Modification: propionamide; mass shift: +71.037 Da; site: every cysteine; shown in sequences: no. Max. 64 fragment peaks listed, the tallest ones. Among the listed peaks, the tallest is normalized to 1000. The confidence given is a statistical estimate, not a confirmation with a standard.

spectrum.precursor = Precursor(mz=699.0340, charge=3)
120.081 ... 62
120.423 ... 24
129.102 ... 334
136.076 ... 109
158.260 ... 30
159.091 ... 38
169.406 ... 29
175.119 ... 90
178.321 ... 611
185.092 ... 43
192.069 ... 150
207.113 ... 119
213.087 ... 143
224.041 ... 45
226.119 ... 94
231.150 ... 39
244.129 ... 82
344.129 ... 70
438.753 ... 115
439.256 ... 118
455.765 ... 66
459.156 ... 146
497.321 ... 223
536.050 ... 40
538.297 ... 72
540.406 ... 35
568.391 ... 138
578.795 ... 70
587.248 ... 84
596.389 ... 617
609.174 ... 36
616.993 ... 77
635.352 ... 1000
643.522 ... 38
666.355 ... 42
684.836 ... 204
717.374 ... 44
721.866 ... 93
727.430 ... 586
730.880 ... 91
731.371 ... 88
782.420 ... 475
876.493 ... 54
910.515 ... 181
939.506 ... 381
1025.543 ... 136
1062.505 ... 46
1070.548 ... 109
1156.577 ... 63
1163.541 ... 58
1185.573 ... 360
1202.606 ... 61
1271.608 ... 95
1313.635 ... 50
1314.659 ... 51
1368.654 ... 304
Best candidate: RGVLAVMPDMDKFPYTVR (prob. 99%)
Modifications: none
Elemental formula: C94H151N25O25S2
Calculated mass: 2094.0754 Da
Intensity explained: 71%
What each peak is: immonium F 120.081, immonium Y 136.076, y1 175.119, int(PD-CO) 185.092, int(PD) 213.087, int(DK) 244.129, int(MPD) 344.129, y7^2+ 455.765, int(PDMD) 459.156, b5 497.321, y4 538.297, a6 568.391, y9^2+ 578.795, int(PDMDK) 587.248, b6 596.389, y5 635.352, y11^2+ 684.836, b13-H2O^2+ 721.866, b7 727.430, b13^2+ 730.880, y6 782.420, y7 910.515, b9 939.506, y8 1025.543, b10 1070.548, y9 1156.577, b11 1185.573, y10 1271.608, y11 1368.654

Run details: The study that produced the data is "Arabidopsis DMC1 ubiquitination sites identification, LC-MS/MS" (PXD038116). Sample conditions: organism: Arabidopsis thaliana; material: recombinant DMC1 protein purified from Escherichia coli; treatment: in vitro ubiquitination assay. The digest was prepared with trypsin. MS/MS acquired on Orbitrap Fusion Lumos.